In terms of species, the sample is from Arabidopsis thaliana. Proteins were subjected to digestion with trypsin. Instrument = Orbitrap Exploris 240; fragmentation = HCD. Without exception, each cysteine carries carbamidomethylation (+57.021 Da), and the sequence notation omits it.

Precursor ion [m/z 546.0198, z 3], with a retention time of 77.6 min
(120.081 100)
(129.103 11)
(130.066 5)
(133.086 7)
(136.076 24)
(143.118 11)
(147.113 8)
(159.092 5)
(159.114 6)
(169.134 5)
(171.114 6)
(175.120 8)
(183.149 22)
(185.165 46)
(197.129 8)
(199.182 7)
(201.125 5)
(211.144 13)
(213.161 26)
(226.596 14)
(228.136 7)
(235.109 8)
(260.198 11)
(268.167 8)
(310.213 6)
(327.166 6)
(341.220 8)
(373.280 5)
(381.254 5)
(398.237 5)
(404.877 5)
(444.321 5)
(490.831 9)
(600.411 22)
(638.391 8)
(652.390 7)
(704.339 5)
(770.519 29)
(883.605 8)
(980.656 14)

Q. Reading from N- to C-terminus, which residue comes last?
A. Lysine, K.

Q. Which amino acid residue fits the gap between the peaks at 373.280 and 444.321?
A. Gap: 71.041 | Match: alanine (A) | Residue mass: 71.037

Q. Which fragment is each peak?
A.
mz,ion
147.113,y1 +K
260.198,y2 +L
373.280,y3 +I
444.321,y4 +A
600.411,y6 +GV
770.519,y8 +GL
883.605,y9 +L
980.656,y10 +P
490.831,y10 2+
213.161,b2 +IV
129.103,y1-H2O
381.254,b4-H2O
638.391,b7-H2O
185.165,a2
228.136,internal GLG
268.167,internal PLG
341.220,internal LGLG

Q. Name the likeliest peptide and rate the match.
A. IVVSVGTPLGLGVAILK (prob. 99%)

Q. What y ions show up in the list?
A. y1, y2, y3, y4, y6, y8, y9 and y10.

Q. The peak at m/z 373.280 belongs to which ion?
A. The peak at m/z 373.280 is assigned to y3, which represents the last 3 residues (ILK), charge 1+.